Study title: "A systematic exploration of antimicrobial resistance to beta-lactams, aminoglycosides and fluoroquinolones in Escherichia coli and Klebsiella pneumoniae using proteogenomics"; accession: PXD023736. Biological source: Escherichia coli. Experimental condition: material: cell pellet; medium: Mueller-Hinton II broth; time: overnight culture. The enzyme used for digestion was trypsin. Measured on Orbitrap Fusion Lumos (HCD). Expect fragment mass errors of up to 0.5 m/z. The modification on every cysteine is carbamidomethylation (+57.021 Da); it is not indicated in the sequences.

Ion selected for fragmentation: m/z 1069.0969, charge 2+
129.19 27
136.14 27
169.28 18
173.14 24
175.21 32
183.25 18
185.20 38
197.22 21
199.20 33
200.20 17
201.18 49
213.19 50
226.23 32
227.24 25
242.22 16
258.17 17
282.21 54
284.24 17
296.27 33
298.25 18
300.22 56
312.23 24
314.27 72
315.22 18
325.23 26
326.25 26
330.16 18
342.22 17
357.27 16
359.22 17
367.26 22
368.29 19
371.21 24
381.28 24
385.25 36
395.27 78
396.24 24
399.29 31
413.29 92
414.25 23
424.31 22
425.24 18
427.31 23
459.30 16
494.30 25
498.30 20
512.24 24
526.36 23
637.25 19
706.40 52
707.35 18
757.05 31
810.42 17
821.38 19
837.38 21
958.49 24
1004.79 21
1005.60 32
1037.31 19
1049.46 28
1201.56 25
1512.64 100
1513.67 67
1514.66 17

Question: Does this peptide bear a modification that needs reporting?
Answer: No, there is none to report.

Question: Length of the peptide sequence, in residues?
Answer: A total of 20 residues.

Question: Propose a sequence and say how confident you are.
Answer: VISLLVPTISGVHDLTETSR
Estimated confidence: 99%

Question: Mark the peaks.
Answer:
1512.64: y(14)
413.29: b(4)
395.27: b(4)-H2O
1513.67: y(14) isotope
300.22: b(3)
282.21: b(3)-H2O
706.40: y(6)
213.19: b(2)
185.20: a(2)
175.21: y(1)
1005.60: b(10)-H2O
757.05: y(14)++
1201.56: y(11)
396.24: b(4)-H2O isotope
958.49: y(8)
526.36: b(5)
414.25: b(4) isotope
498.30: a(5)
821.38: y(7)
707.35: y(6) isotope

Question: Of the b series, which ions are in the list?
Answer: b2, b3, b4 and b5.

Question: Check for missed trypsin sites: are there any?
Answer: None were missed.

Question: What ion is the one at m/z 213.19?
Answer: The ion at m/z 213.19 is b(2), corresponding to the first 2 residues (VI), charge 1+.

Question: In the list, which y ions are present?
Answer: y1, y6, y7, y8, y11 and y14.